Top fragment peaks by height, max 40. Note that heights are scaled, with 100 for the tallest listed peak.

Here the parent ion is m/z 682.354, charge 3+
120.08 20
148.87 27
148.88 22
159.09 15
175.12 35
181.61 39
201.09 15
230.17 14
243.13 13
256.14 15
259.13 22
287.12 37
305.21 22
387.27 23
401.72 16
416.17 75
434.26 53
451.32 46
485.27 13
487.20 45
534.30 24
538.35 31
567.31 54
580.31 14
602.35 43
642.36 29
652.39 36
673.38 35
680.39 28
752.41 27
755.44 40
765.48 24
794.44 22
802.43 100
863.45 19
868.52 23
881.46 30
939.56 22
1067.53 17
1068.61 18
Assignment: [TMTpro]-FDLNSPWEAFPVYR
Est. probability: 99%
Modifications: a TMTpro tag on the N-terminus; Molecular formula: C92[13C]7H138N20[15N]2O25; Theoretical neutral mass: 2044.0379 Da; Backbone bonds with an ion: 7 of 13; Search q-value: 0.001; Protein: NADH dehydrogenase [ubiquinone] iron-sulfur protein 3, mitochondrial (NDUFS3, O75489); Residues whose order the peaks leave open: F1-D2, S5-P6, W7-E8, A9-F10, P11-Y13
Fragment assignments:
| m/z | ion |
|---|---|
| 567.31 | b2 |
| 652.39 | a3 |
| 175.12 | y1 |
| 680.39 | b3 |
| 752.41 | y6 |
| 534.30 | y4 |
| 794.44 | b4 |
| 305.21 | cleaved tag |
| 120.08 | F immonium |
| 863.45 | b5-H2O |
| 1067.53 | y8 |
| 159.09 | W immonium |

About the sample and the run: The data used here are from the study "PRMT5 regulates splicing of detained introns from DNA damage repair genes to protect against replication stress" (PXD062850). The sample was prepared from Homo sapiens. Conditions of this sample: material: Merkel cell carcinoma cells. Digested with trypsin. Acquired on Orbitrap Eclipse with HCD.